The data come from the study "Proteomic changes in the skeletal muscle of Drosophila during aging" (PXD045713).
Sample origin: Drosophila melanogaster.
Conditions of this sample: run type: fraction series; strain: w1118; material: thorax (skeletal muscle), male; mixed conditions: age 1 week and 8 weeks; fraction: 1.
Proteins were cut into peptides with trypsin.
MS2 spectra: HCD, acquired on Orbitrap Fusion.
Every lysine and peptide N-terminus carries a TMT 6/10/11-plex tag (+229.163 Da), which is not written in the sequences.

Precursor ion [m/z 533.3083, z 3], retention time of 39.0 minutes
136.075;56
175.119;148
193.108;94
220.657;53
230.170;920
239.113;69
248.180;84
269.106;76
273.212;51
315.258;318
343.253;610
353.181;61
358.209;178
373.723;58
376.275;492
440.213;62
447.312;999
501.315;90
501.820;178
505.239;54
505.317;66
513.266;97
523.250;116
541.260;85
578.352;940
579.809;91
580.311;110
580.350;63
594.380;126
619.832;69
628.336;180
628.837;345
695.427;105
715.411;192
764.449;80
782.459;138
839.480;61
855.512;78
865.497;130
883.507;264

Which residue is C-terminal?
It is lysine (K).

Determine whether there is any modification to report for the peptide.
The answer is no.

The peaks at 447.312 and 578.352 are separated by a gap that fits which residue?
They sit 131.040 apart, and that matches methionine (M) (residue mass 131.040).

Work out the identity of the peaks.
376.28 is y1 +K; 447.31 is y2 +A; 578.35 is y3 +M; 715.41 is y4 +H; 358.21 is y4++; 579.81 is y9++; 628.34 is y10++ +P; 343.25 is b1 +I; 594.38 is b4 +PPG; 695.43 is b5 +T; 782.46 is b6 +S; 883.51 is b7 +T; 764.45 is b6-H2O; 865.50 is b7-H2O; 315.26 is a1; 855.51 is a7; 239.11 is int. TH; 269.11 is int. HM; 353.18 is int. PPGT; 440.21 is int. PPGTS; 541.26 is int. PPGTST; 230.17 is whole tag; 580.31 is y9++ isotope

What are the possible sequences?
IPPGTSTHMAK
Confidence: confident, 99%

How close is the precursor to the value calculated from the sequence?
Since the calculated m/z is 533.3094, the error works out to -2.0 ppm.